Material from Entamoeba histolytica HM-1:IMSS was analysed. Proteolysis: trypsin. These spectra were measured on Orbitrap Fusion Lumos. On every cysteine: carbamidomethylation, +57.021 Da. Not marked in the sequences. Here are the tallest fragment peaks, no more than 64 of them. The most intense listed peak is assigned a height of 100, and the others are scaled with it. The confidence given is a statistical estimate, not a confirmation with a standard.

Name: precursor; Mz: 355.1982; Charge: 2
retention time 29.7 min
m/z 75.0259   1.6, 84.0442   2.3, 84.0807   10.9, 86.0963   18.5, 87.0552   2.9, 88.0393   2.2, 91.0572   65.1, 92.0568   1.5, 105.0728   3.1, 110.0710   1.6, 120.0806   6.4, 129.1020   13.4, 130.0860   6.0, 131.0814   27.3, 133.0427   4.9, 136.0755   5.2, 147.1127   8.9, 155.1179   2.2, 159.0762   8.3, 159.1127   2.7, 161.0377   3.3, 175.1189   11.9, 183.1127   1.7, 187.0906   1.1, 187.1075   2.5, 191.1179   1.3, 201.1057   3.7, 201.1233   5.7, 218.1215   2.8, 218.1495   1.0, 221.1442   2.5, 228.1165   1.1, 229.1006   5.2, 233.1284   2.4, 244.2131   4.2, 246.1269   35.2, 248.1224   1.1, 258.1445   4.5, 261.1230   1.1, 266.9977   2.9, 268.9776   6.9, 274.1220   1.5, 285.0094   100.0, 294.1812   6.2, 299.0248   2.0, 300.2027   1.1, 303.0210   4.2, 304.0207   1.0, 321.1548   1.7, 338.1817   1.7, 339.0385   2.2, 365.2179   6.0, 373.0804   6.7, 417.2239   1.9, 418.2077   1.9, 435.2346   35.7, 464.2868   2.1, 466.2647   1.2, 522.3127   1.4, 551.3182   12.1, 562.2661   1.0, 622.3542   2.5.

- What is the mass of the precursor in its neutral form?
  Taking the proton mass 1.00728 off the m/z and then multiplying by 2 gives 708.382 Da.

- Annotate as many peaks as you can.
  147.1127 -> y1 +K, 294.1812 -> y2 +F, 365.2179 -> y3 +A, 464.2868 -> y4 +V, 551.3182 -> y5 +S, 622.3542 -> y6 +A, 159.0762 -> b2 +SA, 129.1020 -> y1-H2O, 130.0860 -> y1-NH3, 131.0814 -> a2, 84.0807 -> Imm-K-NH3, 120.0806 -> Imm-F

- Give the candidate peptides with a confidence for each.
  SASVAFK - firm